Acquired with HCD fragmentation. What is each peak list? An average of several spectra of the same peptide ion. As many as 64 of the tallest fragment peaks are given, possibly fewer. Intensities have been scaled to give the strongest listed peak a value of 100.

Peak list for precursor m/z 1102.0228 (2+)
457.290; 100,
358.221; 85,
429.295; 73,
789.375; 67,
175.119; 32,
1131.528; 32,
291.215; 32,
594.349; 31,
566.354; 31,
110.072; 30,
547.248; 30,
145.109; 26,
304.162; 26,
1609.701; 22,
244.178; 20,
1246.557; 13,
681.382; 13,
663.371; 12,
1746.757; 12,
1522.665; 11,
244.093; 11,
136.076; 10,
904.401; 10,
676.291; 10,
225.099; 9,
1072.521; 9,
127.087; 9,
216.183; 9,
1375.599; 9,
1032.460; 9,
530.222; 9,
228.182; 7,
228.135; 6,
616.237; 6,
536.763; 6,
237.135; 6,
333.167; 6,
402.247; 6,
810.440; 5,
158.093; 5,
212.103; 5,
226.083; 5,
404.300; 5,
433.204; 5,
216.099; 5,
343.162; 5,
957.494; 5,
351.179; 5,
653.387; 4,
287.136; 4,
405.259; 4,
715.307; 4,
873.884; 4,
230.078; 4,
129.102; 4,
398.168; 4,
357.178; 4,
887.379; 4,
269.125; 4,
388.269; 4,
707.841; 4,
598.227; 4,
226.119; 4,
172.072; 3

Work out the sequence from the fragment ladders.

The neutral mass of the precursor (m/z 1102.0228, 2+) is 2202.031 Da.

The y series is read from the C-terminus and starts from water plus a proton (19.018):
y1 175.119: +156.101 = R
y2 304.162: +129.043 = E
y3 433.204: +129.042 = E
y4 547.248: +114.044 = N
y5 676.291: +129.043 = E
y6 789.375: +113.084 = L/I
y7 904.401: +115.026 = D
y8 1032.460: +128.059 = Q
y9 1131.528: +99.068 = V
y10 1246.557: +115.029 = D
y11 1375.599: +129.042 = E
y12 1522.665: +147.066 = F
y13 1609.701: +87.036 = S
y14 1746.757: +137.056 = H
Subtracting the last y ion from MH+: 456.28 = an open gap

b-ion series, N-terminus onward, starting at 1.007 (a proton):
b1 244.178: +243.171 = V with the terminal +144.10
b2 358.221: +114.043 = N
b3 457.290: +99.069 = V
b4 594.349: +137.059 = H
b5 681.382: +87.033 = S
b7 957.494: +276.112 = a gap that may be E + F (this step gives no order)
b8 1072.521: +115.027 = D

Peptide matched to the spectrum: (itraq4)-VNVHSFEDVQDLENEER, computed mass 2202.031 Da. Note that the steps do not separate L from I.

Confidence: very high, 99%
Explained peaks: imm H at 110.072, intact tag at 145.109, y1-NH3 at 158.093, y1 at 175.119, int. QD-CO at 216.099, a1 at 216.183, int. HS at 225.099, int. VQ at 228.135, int. VH at 237.135, int. QD at 244.093, b1 at 244.178, y2-NH3 at 287.136, y2 at 304.162, int. DVQ at 343.162, int. NVH at 351.179, int. QDL at 357.178, b2 at 358.221, a3 at 429.295, y3 at 433.204, b3 at 457.290, y4-NH3 at 530.222, b8^2 at 536.763, y4 at 547.248, a4 at 566.354, b4 at 594.349, a5 at 653.387, b5-H2O at 663.371, y5 at 676.291, b5 at 681.382, b11^2 at 707.841, y6 at 789.375, b6-H2O at 810.440, y14^2 at 873.884, y7-NH3 at 887.379, y7 at 904.401, b7 at 957.494, y8 at 1032.460, b8 at 1072.521, y9 at 1131.528, y10 at 1246.557, y11 at 1375.599, y12 at 1522.665, y13 at 1609.701, y14 at 1746.757